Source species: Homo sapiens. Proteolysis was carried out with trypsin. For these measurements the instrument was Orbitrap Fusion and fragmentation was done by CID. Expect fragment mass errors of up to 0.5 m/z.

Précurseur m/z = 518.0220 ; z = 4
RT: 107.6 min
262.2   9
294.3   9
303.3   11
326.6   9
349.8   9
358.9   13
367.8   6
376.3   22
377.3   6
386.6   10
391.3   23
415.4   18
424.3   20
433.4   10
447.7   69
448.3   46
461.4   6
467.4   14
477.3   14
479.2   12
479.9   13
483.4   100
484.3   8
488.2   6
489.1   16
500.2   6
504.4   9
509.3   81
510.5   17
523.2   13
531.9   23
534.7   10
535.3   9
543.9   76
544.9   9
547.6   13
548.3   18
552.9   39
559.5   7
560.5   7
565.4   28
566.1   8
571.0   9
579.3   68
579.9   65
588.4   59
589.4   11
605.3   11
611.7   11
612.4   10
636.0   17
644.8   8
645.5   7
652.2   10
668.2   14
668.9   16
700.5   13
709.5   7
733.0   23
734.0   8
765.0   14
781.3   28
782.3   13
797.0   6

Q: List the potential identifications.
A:
1. HSQAVEELAEQLEQTK(+229.16) (99%)

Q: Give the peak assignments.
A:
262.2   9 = b5++
294.3   9 = none
303.3   11 = none
326.6   9 = b6++
349.8   9 = none
358.9   13 = none
367.8   6 = y4++
376.3   22 = y1
377.3   6 = y1 M+1
386.6   10 = none
391.3   23 = b7++
415.4   18 = none
424.3   20 = b4 or y5++
433.4   10 = none
447.7   69 = b8++
448.3   46 = none
461.4   6 = none
467.4   14 = none
477.3   14 = y2
479.2   12 = none
479.9   13 = none
483.4   100 = b9++
484.3   8 = none
488.2   6 = y6++
489.1   16 = none
500.2   6 = none
504.4   9 = none
509.3   81 = none
510.5   17 = none
523.2   13 = b5
531.9   23 = none
534.7   10 = none
535.3   9 = none
543.9   76 = none
544.9   9 = none
547.6   13 = none
548.3   18 = none
552.9   39 = y7++
559.5   7 = none
560.5   7 = none
565.4   28 = none
566.1   8 = none
571.0   9 = none
579.3   68 = none
579.9   65 = none
588.4   59 = y8++
589.4   11 = none
605.3   11 = y3
611.7   11 = none
612.4   10 = none
636.0   17 = none
644.8   8 = y9++
645.5   7 = none
652.2   10 = b6
668.2   14 = none
668.9   16 = none
700.5   13 = none
709.5   7 = y10++
733.0   23 = b13++
734.0   8 = none
765.0   14 = none
781.3   28 = b7
782.3   13 = b7 M+1
797.0   6 = b14++

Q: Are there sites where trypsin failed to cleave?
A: There are none.

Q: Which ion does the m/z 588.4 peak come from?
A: That's y8++ at m/z 588.4, in other words the last 8 residues (AEQLEQTK), charge 2+.

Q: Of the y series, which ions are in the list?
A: y1, y2, y3, y4, y6, y7, y8, y9 and y10.